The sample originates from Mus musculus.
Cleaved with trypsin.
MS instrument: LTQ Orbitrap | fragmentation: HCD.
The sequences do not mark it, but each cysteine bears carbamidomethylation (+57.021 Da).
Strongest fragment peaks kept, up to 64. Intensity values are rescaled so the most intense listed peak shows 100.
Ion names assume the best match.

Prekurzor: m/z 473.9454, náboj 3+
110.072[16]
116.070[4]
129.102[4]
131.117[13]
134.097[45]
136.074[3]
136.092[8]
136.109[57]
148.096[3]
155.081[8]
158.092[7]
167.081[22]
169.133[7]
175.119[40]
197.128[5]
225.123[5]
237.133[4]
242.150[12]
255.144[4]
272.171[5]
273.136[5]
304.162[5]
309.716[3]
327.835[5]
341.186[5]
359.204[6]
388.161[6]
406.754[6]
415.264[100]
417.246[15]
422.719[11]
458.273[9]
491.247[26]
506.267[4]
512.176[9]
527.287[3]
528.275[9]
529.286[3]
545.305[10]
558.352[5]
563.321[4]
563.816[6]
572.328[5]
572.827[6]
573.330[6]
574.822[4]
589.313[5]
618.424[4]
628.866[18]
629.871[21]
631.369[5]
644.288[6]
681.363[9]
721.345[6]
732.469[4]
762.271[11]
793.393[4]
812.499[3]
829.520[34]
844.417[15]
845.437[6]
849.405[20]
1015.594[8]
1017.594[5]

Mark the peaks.
y1 +R = 175.12 | y2 +P = 272.17 | y3 +S = 359.20 | y4 +V = 458.27 | y5 +K(me2+4) = 618.42 | y5^2+ = 309.72 | y6 +N = 732.47 | y7 +P = 829.52 | y7^2+ = 415.26 | y9 +AD = 1015.59 | y10^2+ +Q = 572.33 | y11^2+ +L = 628.87 | y1-17 = 158.09 | y2-17 = 255.14 | y7-17 = 812.50 | y7-17^2+ = 406.75 | y10-18^2+ = 563.32 | y10-17^2+ = 563.82 | a1 = 136.11 | internal-LQ = 242.15 | internal-PNK(me2+4)VS = 558.35 | y10^2+ isotope = 572.83 | y10^2+ 2nd isotope = 573.33

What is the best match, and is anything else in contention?
(me2+4)-MLQADPNK(me2+4)VSPR (0.90)

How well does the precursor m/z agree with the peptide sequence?
From the calculated m/z, 473.9458, an error of -0.8 ppm follows.

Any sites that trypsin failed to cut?
Missed cleavages: none.